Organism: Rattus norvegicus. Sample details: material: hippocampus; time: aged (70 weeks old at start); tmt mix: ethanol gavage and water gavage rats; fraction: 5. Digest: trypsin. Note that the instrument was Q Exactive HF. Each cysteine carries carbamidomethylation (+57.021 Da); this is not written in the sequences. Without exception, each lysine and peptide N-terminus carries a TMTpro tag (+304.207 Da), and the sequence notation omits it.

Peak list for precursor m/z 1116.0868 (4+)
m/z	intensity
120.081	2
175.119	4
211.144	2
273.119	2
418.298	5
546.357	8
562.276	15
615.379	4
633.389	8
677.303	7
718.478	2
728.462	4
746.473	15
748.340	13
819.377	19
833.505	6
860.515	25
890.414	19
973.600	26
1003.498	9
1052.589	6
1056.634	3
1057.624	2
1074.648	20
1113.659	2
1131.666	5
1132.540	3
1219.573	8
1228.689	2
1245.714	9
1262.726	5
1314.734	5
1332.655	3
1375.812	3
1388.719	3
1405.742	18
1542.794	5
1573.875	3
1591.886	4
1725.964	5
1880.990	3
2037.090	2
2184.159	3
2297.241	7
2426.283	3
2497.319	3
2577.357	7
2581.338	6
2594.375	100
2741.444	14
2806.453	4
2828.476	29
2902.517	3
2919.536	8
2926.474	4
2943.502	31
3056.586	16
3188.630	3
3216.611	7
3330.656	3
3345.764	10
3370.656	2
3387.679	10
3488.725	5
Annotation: 175.12 [y1], 562.28 [y4], 677.30 [y5], 748.34 [y6], 819.38 [y7], 890.41 [y8], 1003.50 [y9], 1132.54 [y10], 1219.57 [y11], 1332.66 [y12], 1542.79 [y14], 1880.99 [y18], 2037.09 [y19], 2184.16 [y20], 2297.24 [y21], 2426.28 [y22], 2497.32 [y23], 2594.38 [y24], 2741.44 [y25], 2828.48 [y26], 2943.50 [y27], 3056.59 [y28], 3216.61 [y29], 3330.66 [y30], 3387.68 [y31], 3488.73 [y32], 418.30 [b1], 546.36 [b2], 633.39 [b3], 746.47 [b4], 860.52 [b5], 973.60 [b6], 1074.65 [b7], 1131.67 [b8], 1245.71 [b9], 1405.74 [b10], 2581.34 [b20], 2806.45 [b23], 2919.54 [b24], 2577.36 [y24-NH3], 2926.47 [y27-NH3], 3370.66 [y31-NH3], 615.38 [b3-H2O], 728.46 [b4-H2O], 1056.63 [b7-H2O], 1057.62 [b7-NH3], 1113.66 [b8-H2O], 1228.69 [b9-NH3], 1388.72 [b10-NH3], 2902.52 [b24-NH3], 718.48 [a4], 211.14 [int. LP], 273.12 [int. TGN], 120.08 [Imm-F]
Match: LQSLNLTGNCLDSFPAELFRPGALPLLSELAAADNCLR
Certainty: very high
Could also be: nothing close
Mods: only the fixed ones; Precursor error: +0.5 ppm; Bonds covered: 32 of 37; Protein: Leucine rich repeat containing 47 (Lrrc47, F1LT49); Measured neutral mass: 4460.318 Da; Residues whose order the peaks leave open: P21-A23, P25-L26, N35-L37